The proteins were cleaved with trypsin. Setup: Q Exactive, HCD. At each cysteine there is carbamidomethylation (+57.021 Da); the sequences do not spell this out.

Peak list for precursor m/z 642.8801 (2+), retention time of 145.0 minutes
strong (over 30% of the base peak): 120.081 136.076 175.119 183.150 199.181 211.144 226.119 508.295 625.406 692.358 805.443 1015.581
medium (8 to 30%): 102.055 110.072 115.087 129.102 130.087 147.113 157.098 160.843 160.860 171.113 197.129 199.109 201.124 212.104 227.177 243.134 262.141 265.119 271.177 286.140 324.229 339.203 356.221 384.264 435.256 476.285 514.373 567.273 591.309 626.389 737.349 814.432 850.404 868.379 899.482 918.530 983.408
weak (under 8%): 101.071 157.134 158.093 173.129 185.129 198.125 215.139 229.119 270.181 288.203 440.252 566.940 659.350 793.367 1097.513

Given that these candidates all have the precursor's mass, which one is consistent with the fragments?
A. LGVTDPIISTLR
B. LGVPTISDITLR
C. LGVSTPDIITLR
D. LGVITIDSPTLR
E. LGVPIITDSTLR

Result: E, LGVPIITDSTLR.

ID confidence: 99%
Fragment annotation: [(158.093, "y1-17"), (171.113, "b2"), (175.119, "y1"), (270.181, "b3"), (271.177, "y2-17"), (288.203, "y2"), (324.229, "int. PII"), (476.285, "y4"), (508.295, "y9(2+)"), (591.309, "y5"), (692.358, "y6"), (805.443, "y7"), (918.530, "y8"), (1015.581, "y9")]